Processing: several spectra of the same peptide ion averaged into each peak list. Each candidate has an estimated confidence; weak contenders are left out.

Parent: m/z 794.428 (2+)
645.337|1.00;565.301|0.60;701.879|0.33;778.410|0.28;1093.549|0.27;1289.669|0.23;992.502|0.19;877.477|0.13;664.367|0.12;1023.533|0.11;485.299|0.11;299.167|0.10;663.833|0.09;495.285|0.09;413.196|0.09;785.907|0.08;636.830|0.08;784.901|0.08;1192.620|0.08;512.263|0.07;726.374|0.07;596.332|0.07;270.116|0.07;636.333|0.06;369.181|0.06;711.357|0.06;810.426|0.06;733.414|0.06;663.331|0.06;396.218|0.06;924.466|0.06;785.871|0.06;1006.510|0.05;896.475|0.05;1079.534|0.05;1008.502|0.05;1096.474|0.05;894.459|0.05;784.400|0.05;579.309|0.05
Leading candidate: ANLPVTDVNVPVVGGH
Estimated probability: 99%
Modified residues: none
Molecular formula: C70H114N20O22
Calculated mass: 1586.8417 Da
Share of listed intensity explained: 86%
Residues the ladder does not order: A1-N2, P11-V12, G14-H16
Fragment assignments:
645.337|1.00 = y13^2;565.301|0.60 = y6;701.879|0.33 = y14^2;778.410|0.28 = y8;1093.549|0.27 = y11;1289.669|0.23 = y13;992.502|0.19 = y10;877.477|0.13 = y9;664.367|0.12 = y7;1023.533|0.11 = b10;485.299|0.11 = ?;299.167|0.10 = b3;663.833|0.09 = ?;495.285|0.09 = b5;413.196|0.09 = int PVTD;785.907|0.08 = parent-17^2;636.830|0.08 = y13-17^2;784.901|0.08 = ?;1192.620|0.08 = y12;512.263|0.07 = int PVTDV;726.374|0.07 = ?;596.332|0.07 = b6;270.116|0.07 = y3;636.333|0.06 = y13-18^2;369.181|0.06 = y4;711.357|0.06 = b7;810.426|0.06 = b8;733.414|0.06 = ?;663.331|0.06 = ?;396.218|0.06 = b4;924.466|0.06 = b9;785.871|0.06 = ?;1006.510|0.05 = b10-17;896.475|0.05 = a9;1079.534|0.05 = ?;1008.502|0.05 = ?;1096.474|0.05 = ?;894.459|0.05 = ?;784.400|0.05 = ?;579.309|0.05 = b6-17

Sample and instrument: The origin of the sample is Zea mays. Precursor fragmentation: CID.